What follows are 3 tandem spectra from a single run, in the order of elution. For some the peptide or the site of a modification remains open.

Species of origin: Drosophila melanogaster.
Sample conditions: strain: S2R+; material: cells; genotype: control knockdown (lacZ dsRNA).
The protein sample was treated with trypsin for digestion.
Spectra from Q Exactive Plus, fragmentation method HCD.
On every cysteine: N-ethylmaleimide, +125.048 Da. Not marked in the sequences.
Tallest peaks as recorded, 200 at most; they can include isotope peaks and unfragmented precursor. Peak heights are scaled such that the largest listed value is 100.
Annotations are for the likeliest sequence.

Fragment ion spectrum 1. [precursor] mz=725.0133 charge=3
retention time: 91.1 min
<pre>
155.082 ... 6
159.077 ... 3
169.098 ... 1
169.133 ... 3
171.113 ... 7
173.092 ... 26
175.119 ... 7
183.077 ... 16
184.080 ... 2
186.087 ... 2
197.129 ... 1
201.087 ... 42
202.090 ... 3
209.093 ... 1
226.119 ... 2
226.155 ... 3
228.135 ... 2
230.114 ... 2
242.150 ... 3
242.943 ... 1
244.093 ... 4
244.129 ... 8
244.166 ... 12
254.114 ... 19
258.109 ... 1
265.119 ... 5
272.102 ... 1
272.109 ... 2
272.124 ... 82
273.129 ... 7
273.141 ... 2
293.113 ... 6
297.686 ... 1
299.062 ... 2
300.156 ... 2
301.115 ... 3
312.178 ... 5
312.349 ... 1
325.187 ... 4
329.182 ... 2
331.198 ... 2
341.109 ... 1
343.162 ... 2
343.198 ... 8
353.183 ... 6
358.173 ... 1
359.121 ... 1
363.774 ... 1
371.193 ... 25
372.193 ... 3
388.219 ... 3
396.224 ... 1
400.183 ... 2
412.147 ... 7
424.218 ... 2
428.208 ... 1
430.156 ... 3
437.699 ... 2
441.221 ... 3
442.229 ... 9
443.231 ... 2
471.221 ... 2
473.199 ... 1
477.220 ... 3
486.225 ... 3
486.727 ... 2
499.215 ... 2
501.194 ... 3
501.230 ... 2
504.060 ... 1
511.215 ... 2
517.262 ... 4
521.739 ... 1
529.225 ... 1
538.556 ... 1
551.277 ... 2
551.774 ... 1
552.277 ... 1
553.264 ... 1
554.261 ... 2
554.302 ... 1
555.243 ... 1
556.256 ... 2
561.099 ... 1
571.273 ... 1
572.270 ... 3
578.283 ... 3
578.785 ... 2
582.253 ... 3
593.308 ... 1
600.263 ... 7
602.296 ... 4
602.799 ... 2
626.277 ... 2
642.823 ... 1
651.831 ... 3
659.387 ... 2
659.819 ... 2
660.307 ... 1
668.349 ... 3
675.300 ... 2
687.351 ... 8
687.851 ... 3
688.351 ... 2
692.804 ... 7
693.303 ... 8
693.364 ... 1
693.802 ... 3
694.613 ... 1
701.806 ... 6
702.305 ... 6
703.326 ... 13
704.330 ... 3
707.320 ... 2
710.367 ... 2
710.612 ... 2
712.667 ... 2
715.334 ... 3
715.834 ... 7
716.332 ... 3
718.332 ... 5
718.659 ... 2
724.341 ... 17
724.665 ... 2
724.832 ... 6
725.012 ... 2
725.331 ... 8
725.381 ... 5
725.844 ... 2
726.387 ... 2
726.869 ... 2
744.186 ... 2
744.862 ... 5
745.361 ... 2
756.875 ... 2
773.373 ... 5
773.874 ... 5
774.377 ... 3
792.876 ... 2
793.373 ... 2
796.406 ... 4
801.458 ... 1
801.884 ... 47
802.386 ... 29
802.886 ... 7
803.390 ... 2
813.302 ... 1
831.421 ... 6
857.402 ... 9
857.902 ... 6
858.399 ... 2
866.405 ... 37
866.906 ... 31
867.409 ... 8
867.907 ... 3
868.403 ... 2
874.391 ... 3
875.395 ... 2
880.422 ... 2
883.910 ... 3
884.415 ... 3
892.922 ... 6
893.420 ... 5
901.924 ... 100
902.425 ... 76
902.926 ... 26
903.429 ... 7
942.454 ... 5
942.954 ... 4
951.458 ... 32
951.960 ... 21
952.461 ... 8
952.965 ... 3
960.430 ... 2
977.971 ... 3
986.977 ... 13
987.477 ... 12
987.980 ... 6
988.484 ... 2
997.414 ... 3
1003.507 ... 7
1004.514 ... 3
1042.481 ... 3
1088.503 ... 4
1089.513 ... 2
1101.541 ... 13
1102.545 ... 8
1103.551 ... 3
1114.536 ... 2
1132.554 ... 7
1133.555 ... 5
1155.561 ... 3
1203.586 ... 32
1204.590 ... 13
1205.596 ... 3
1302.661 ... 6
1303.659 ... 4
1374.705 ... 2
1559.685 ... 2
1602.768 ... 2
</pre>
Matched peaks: 171.11 int. AV | 173.09 a2 | 183.08 b2-H2O | 184.08 b2-H2O iso1 | 201.09 b2 | 202.09 b2 iso1 | 226.16 y2-H2O | 242.15 int. AAV | 244.09 int. EGG | 244.13 a3 | 244.17 y2 | 254.11 b3-H2O | 258.11 int. AEG | 272.12 b3 | 273.13 b3 iso1 | 300.16 int. VAE | 301.12 int. GGDA | 331.20 y3 | 343.16 y7-H2O^2 | 343.20 a4 | 353.18 b4-H2O | 359.12 int. EGGD | 371.19 b4 | 372.19 b4 iso1 | 388.22 y4 | 424.22 b5-H2O | 442.23 b5 | 443.23 b5 iso1 | 517.26 y5 | 553.26 b6-H2O | 571.27 b6 | 602.30 y12^2 | 602.80 y12^2 iso1 | 642.82 y13-H2O^2 | 651.83 y13^2 | 687.35 y14^2 | 687.85 y14^2 iso1 | 688.35 y14^2 iso2 | 703.33 y7 | 704.33 y7 iso1 | 725.01 parent^3 | 744.86 y15^2 | 745.36 y15^2 iso1 | 773.37 y16^2 | 773.87 y16^2 iso1 | 774.38 y16^2 iso2 | 792.88 y17-H2O^2 | 793.37 y17-H2O^2 iso1 | 801.88 y17^2 | 802.39 y17^2 iso1 | 802.89 y17^2 iso2 | 803.39 y17^2 iso3 | 831.42 y8 | 857.40 y18-H2O^2 | 857.90 y18-H2O^2 iso1 | 858.40 y18-H2O^2 iso2 | 866.41 y18^2 | 866.91 y18^2 iso1 | 867.41 y18^2 iso2 | 867.91 y18^2 iso3 | 892.92 y19-H2O^2 | 893.42 y19-H2O^2 iso1 | 901.92 y19^2 | 902.43 y19^2 iso1 | 902.93 y19^2 iso2 | 903.43 y19^2 iso3 | 942.45 y20-H2O^2 | 942.95 y20-H2O^2 iso1 | 951.46 y20^2 | 951.96 y20^2 iso1 | 952.46 y20^2 iso2 | 952.97 y20^2 iso3 | 977.97 y21-H2O^2 | 986.98 y21^2 | 987.48 y21^2 iso1 | 987.98 y21^2 iso2 | 988.48 y21^2 iso3 | 1003.51 y10 | 1004.51 y10 iso1 | 1114.54 y11-H2O | 1132.55 y11 | 1133.56 y11 iso1 | 1203.59 y12 | 1204.59 y12 iso1 | 1205.60 y12 iso2 | 1302.66 y13 | 1303.66 y13 iso1 | 1602.77 y17
Interpretation: [Acetyl]-SAAVAEGGDAVAETAKGEEGSPK 80%

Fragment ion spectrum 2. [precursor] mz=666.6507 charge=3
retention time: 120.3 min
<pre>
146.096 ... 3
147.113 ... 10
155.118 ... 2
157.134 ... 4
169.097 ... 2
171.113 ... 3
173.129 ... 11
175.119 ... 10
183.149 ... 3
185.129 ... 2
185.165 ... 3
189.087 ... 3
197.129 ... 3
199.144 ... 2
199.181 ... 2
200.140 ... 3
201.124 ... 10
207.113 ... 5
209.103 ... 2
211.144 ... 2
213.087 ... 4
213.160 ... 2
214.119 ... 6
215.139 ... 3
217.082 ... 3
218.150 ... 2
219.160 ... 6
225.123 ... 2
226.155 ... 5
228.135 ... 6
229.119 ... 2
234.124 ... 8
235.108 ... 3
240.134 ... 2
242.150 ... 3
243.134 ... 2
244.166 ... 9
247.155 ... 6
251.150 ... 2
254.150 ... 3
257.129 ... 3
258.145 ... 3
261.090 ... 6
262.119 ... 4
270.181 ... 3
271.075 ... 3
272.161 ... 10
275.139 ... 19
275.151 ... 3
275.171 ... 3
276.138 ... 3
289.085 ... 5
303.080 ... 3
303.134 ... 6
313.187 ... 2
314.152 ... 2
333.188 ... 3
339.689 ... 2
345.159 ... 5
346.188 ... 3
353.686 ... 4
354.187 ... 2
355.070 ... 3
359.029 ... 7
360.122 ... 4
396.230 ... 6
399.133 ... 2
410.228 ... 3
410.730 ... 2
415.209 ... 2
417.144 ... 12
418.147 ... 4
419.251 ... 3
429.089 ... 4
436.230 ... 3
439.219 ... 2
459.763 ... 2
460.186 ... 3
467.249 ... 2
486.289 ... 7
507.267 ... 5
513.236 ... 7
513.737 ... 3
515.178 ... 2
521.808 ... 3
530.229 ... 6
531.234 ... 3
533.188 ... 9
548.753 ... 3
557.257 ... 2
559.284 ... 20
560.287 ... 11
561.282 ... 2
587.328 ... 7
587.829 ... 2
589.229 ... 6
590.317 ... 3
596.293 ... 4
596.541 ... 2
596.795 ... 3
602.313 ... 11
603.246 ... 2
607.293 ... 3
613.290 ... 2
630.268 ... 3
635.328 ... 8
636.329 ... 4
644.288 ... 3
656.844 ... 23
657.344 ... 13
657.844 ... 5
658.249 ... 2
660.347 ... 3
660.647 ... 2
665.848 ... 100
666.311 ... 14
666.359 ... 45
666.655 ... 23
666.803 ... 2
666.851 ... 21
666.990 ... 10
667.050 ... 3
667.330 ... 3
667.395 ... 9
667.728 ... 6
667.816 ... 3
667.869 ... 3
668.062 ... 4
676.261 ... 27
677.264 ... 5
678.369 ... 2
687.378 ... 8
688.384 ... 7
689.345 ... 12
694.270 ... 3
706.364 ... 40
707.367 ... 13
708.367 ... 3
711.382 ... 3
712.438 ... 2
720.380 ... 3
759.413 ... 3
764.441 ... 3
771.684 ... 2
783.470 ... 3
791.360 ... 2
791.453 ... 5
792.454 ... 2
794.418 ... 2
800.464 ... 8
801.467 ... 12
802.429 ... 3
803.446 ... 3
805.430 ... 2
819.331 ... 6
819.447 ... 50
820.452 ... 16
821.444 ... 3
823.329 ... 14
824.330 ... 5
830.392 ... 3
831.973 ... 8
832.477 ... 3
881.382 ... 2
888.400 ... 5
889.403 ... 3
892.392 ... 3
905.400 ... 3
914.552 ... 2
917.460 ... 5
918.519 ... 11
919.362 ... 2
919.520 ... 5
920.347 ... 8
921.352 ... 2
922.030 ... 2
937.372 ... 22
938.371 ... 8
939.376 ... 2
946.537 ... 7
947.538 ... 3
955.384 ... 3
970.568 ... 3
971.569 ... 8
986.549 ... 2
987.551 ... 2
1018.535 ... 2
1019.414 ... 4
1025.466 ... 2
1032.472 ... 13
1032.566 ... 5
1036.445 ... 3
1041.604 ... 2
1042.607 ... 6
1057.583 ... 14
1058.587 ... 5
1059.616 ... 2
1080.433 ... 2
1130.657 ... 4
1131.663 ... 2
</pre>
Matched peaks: -
Interpretation: unknown

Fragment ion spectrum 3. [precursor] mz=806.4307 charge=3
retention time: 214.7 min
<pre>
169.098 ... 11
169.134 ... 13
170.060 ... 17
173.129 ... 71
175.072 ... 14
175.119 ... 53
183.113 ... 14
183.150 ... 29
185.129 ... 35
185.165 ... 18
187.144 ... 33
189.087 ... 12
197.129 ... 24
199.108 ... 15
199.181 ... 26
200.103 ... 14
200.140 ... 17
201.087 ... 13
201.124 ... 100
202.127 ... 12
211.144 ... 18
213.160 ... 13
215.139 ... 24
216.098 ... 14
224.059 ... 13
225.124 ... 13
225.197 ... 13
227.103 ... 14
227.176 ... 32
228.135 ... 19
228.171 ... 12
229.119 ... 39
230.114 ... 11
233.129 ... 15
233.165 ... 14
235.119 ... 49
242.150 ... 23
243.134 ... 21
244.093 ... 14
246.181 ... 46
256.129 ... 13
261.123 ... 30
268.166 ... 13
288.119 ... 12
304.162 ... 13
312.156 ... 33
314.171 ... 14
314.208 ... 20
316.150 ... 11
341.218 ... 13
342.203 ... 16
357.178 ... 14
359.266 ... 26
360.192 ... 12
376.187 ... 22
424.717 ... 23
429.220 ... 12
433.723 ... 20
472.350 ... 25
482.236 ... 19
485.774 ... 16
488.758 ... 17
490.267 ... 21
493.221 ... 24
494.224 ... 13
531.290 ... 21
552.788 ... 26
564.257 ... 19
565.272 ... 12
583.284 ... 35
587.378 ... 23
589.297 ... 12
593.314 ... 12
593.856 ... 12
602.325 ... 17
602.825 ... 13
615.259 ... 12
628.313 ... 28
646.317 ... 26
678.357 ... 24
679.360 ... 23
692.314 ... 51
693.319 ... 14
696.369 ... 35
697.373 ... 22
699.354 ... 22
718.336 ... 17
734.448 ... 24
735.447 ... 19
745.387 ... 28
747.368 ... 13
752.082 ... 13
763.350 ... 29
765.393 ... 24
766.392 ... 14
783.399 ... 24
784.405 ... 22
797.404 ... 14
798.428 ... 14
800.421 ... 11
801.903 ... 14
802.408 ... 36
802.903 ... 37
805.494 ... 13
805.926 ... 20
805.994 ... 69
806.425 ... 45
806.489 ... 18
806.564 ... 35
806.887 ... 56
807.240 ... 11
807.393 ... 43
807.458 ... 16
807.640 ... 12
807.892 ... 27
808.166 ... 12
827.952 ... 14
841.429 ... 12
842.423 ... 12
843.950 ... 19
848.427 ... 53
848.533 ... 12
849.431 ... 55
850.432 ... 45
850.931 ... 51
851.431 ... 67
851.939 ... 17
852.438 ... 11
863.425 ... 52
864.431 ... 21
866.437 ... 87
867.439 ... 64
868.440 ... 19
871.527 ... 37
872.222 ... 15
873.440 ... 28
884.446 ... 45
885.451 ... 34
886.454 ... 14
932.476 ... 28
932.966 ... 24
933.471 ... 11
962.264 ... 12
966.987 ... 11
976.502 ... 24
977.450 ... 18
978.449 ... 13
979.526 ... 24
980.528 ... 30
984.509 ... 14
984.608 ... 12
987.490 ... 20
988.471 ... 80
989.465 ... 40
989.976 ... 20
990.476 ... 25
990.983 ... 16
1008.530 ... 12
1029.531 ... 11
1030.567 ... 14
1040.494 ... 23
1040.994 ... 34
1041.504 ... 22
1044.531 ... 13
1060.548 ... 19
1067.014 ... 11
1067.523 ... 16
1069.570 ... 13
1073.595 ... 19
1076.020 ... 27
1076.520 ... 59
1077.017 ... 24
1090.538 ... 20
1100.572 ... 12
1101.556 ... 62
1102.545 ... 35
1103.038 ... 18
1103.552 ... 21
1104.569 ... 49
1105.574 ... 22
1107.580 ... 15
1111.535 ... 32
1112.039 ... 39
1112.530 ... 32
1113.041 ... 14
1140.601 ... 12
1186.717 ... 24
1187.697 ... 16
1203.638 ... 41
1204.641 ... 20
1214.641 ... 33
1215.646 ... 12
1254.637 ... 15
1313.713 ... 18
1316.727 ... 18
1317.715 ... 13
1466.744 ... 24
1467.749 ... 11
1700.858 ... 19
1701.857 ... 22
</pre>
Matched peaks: 175.12 y1 | 304.16 y2 | 341.22 int. IQV | 342.20 int. LID | 357.18 int. IDQ | 488.76 b9^2 | 490.27 b4 | 531.29 y4 | 552.79 b10^2 | 593.31 b11-H2O^2 | 602.33 b11^2 | 602.83 b11^2 iso1 | 646.32 y5 | 745.39 y6 | 800.42 parent-H2O^3 | 806.43 parent^3 | 827.95 b15-H2O^2 | 863.43 b8 | 864.43 b8 iso1 | 873.44 y7 | 988.47 y8 | 1101.56 y9 | 1104.57 b10 | 1105.57 b10 iso1 | 1203.64 b11 | 1204.64 b11 iso1 | 1214.64 y10 | 1215.65 y10 iso1 | 1313.71 y11 | 1316.73 b12
Interpretation: KFDVNTSAIQVLIDQVN[Deamidated]NLER 95%
Chemical formula: C105H173N29O36 | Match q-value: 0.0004 | Taxon: Drosophila melanogaster | Residues the ladder does not order: K1-V4, N5-A8, N18-L19